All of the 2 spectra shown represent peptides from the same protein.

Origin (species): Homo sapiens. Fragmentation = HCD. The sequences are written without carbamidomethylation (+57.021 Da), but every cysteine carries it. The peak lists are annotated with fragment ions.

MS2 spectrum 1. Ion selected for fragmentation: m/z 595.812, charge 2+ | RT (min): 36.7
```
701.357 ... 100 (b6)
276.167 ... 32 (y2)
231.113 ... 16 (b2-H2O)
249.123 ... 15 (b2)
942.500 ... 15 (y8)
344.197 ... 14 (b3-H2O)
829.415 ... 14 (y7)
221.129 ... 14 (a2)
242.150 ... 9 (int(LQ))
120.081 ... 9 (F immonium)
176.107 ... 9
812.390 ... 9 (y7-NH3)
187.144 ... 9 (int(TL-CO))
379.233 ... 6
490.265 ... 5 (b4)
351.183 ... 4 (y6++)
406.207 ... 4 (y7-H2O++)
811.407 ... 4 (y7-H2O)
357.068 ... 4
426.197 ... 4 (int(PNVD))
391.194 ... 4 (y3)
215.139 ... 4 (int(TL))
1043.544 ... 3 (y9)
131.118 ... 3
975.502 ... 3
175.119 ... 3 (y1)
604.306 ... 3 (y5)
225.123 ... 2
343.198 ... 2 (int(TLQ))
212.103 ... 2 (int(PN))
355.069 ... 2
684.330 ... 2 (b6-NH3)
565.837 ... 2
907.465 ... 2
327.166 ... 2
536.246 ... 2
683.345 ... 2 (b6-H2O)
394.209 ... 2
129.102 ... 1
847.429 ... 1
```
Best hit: FTLQPNVDTR, very high, 99%

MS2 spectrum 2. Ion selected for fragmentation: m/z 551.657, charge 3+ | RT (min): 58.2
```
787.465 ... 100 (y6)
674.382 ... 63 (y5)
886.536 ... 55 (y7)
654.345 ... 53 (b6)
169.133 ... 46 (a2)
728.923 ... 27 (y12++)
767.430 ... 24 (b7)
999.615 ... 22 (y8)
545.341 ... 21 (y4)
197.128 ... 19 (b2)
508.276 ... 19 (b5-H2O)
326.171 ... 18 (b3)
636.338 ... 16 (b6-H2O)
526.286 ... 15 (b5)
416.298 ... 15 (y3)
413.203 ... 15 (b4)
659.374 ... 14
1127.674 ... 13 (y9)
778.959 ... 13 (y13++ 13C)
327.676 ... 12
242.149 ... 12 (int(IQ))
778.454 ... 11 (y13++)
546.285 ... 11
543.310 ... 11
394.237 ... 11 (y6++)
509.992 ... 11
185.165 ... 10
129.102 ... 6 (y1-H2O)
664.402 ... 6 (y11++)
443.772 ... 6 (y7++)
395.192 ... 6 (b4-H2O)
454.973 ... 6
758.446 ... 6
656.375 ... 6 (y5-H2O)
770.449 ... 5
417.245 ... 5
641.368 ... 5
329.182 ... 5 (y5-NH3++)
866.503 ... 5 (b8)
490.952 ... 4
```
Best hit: PVESIQIVLEELRK, very high, 99%

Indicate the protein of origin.
Vacuolar protein-sorting-associated protein 25 (VPS25, Q9BRG1).

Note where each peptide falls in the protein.
FTLQPNVDTR (17-26), PVESIQIVLEELRK (70-83).

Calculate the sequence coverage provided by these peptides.
Covered residues: 24/176 (14%).